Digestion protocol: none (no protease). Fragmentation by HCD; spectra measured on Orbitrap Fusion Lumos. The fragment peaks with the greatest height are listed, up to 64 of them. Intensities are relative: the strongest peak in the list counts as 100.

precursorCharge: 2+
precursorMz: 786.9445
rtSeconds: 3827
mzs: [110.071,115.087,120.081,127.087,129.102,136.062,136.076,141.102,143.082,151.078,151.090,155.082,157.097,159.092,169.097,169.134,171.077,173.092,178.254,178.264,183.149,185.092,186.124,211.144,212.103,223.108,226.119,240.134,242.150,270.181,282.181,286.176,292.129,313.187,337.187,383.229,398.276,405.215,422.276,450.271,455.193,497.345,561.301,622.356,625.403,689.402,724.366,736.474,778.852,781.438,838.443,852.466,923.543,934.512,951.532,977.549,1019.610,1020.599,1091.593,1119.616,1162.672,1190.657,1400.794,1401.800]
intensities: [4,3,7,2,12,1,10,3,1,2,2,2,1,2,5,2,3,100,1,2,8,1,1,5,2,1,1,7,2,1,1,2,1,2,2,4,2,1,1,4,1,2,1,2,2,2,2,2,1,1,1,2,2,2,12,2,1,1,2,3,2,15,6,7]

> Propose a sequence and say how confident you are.
1. VKGVIQYYPAAPLPG (prob. 0.98)

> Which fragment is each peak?
115.09 int(AA-28), 129.10 int(GV-28), 136.08 immonium Y, 141.10 int(PA-28), 143.08 int(AA), 155.08 y2-18, 157.10 int(GV), 169.10 int(PA), 173.09 y2, 186.12 int(KG), 211.14 b2-17, 240.13 int(PAA), 242.15 int(IQ), 270.18 int(GVI), 282.18 int(APL), 286.18 y3, 292.13 int(QY), 337.19 int(PAAP), 383.23 y4, 398.28 int(KGVI), 405.22 int(IQY), 450.27 int(PAAPL), 455.19 int(QYY), 497.35 b5, 622.36 y7, 625.40 b6, 934.51 b8-17, 951.53 b8, 1119.62 b10, 1190.66 b11, 1400.79 b13, 1401.80 b13 iso1

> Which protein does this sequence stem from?
Galactokinase (GALK1, P51570), residues 110 to 124.